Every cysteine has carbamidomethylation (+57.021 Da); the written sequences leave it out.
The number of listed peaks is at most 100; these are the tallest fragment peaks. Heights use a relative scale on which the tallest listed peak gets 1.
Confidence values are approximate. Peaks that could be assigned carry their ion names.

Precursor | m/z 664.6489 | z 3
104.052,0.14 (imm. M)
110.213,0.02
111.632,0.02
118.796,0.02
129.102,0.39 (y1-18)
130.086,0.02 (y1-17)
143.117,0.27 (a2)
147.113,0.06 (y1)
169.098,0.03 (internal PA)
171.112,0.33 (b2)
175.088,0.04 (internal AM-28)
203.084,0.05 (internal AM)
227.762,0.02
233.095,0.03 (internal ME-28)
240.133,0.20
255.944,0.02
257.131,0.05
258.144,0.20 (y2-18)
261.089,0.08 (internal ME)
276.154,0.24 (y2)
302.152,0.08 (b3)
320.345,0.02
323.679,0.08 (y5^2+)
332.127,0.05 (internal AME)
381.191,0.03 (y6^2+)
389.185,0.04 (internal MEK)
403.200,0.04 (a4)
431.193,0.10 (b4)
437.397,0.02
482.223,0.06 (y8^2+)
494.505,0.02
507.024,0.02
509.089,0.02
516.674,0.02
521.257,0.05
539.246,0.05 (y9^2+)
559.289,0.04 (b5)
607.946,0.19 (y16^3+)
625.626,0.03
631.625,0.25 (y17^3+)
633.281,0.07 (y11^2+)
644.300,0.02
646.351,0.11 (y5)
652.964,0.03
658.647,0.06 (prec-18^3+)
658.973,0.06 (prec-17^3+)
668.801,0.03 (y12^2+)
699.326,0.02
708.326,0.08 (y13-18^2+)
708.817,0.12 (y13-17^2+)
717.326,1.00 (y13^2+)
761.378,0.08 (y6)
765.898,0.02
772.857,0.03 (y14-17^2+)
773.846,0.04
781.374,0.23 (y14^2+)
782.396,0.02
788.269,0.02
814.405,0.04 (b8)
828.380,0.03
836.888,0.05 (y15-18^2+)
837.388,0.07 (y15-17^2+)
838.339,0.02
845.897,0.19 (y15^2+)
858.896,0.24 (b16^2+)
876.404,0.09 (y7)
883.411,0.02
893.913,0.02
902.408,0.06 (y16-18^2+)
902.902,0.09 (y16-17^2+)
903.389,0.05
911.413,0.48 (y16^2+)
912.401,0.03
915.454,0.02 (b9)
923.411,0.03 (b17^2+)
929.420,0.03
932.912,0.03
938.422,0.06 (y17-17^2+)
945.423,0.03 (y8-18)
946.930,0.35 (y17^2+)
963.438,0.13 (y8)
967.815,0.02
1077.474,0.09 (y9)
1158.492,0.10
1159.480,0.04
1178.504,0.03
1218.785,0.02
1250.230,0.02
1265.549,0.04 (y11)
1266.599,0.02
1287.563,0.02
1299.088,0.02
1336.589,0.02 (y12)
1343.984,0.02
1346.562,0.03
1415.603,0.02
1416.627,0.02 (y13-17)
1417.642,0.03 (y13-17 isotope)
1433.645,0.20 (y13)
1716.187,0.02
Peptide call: VAMEKPASTNSDDVRDEK [almost certain]
PTMs: none
Monoisotopic mass: 1990.9266 Da
Precursor mass error: -0.9 ppm
Protein's organism: Homo sapiens
Neutral mass: 1990.925 Da
Order not shown by the fragments: V14-D16

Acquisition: Species: Homo sapiens. Precursors were fragmented using HCD.